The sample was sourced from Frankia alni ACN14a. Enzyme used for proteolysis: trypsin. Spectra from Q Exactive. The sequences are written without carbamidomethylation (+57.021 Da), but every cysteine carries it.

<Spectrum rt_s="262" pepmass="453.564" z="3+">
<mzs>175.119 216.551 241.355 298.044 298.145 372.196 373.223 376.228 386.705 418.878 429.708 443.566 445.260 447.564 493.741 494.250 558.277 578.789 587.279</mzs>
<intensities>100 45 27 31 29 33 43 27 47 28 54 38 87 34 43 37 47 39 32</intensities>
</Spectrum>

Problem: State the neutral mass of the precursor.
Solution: Applying (m/z − 1.00728) × 3 yields 1357.670 Da.

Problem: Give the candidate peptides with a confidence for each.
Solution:
1) SREVDRDQPTR	secure, 99%

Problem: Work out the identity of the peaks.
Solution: 175.119 -> y1 | 372.196 -> b6^2+ | 373.223 -> y3 | 386.705 -> y6^2+ | 429.708 -> b7^2+ | 447.564 -> parent-H2O^3+ | 493.741 -> b8^2+ | 558.277 -> y9^2+ | 587.279 -> b5

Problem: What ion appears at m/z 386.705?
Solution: What appears at m/z 386.705 is y6^2+, namely the last 6 residues (RDQPTR), charge 2+.

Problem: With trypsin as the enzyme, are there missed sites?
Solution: Missed cleavages: 2; C-terminal to R2 and R6.

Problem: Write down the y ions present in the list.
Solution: y1, y3, y6 and y9.